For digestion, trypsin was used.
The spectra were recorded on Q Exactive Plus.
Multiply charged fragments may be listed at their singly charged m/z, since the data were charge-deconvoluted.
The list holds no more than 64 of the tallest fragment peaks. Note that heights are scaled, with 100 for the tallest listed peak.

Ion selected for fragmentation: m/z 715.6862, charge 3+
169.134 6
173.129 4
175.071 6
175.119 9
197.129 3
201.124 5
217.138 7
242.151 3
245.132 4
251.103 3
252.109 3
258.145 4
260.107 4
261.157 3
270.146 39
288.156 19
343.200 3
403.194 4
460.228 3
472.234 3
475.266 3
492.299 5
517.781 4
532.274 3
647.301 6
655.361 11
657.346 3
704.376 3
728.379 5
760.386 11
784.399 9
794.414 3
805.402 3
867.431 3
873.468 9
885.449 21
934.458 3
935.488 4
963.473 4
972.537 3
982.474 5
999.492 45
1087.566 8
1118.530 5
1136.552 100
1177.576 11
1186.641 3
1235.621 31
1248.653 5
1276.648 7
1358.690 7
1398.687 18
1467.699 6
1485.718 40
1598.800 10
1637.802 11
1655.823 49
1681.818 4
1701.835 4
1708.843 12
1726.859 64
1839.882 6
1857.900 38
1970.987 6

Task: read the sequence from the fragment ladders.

Precursor (3+) at m/z 715.6862: neutral mass 2144.037 Da.

y ions in order from the C-terminus, measured from water plus a proton (19.018):
y1 175.119: +156.101 = R
y? 492.299: +317.180 = a gap (residues unknown)
y? 655.361: +163.062 = Y
y? 784.399: +129.038 = E
y? 885.449: +101.050 = T
y? 999.492: +114.043 = N
y? 1136.552: +137.060 = H
y? 1235.621: +99.069 = V
y? 1398.687: +163.066 = Y
y? 1485.718: +87.031 = S
y? 1598.800: +113.082 = L/I
y? 1655.823: +57.023 = G
y? 1726.859: +71.036 = A
y? 1857.900: +131.041 = M
y? 1970.987: +113.087 = L/I
From the last y ion to the intact peptide (MH+): 174.06 = a gap consistent with S + S

Stepping through the b ions from the N-terminus, beginning from a proton (1.007):
b2 175.071: +174.064 = a gap consistent with S + S
b3 288.156: +113.085 = L/I

The steps fix [gap 174.064]LMAGLSYVHNTEY[gap 317.180]R, where a mass stands for residues that they leave open. L = Leu or Ile.

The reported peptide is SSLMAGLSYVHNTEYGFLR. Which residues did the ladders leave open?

Gap 174.064 -> SS (174.064)
Gap 317.180 -> GFL (317.174)
Its calculated mass is 2144.036 Da, and the precursor gives 2144.037.

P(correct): 99%
Interpreted peaks: 173.129: SL-28 internal, 175.071: b2, 175.119: y1, 201.124: SL internal, 217.138: LM-28 internal, 242.151: AGL internal, 245.132: LM internal, 251.103: SY internal, 252.109: HN internal, 258.145: GLS internal, 260.107: MAG internal, 270.146: b3-18, 288.156: b3, 475.266: y4-17, 492.299: y4, 655.361: y5, 784.399: y6, 867.431: y7-18, 885.449: y7, 982.474: y8-17, 999.492: y8, 1136.552: y9, 1235.621: y10, 1398.687: y11, 1467.699: y12-18, 1485.718: y12, 1598.800: y13, 1637.802: y14-18, 1655.823: y14, 1708.843: y15-18, 1726.859: y15, 1839.882: y16-18, 1857.900: y16, 1970.987: y17